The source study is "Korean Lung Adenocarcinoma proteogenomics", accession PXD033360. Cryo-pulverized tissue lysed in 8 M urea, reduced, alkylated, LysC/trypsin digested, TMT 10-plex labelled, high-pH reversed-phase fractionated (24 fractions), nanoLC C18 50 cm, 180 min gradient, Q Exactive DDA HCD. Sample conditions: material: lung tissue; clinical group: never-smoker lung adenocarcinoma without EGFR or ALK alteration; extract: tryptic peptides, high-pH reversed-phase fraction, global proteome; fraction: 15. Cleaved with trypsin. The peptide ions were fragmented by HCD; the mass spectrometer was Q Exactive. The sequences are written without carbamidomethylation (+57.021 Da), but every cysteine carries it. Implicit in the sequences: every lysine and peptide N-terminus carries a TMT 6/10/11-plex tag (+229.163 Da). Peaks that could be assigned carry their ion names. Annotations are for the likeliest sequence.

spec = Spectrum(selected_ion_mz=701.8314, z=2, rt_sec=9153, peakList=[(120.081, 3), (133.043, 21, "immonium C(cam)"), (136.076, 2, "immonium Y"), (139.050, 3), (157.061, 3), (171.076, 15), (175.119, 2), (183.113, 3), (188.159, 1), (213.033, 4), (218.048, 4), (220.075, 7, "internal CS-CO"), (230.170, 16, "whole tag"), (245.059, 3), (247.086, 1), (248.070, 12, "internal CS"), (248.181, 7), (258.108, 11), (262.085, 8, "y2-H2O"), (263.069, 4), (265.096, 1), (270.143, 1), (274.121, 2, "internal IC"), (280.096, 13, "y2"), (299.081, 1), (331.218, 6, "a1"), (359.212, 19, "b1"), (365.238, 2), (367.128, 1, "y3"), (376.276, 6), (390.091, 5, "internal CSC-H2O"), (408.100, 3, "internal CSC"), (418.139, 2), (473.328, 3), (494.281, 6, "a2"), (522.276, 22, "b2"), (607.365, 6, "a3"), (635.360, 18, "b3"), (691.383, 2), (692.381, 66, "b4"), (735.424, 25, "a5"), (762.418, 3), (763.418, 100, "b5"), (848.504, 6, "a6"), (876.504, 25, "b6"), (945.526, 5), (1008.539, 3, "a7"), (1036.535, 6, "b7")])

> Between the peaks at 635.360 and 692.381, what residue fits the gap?
gap=57.021; residue=glycine (G); residue mass=57.021

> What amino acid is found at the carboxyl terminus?
Threonine [T].

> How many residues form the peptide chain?
10 residues long.

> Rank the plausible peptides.
EYLGAICSCT, 0.99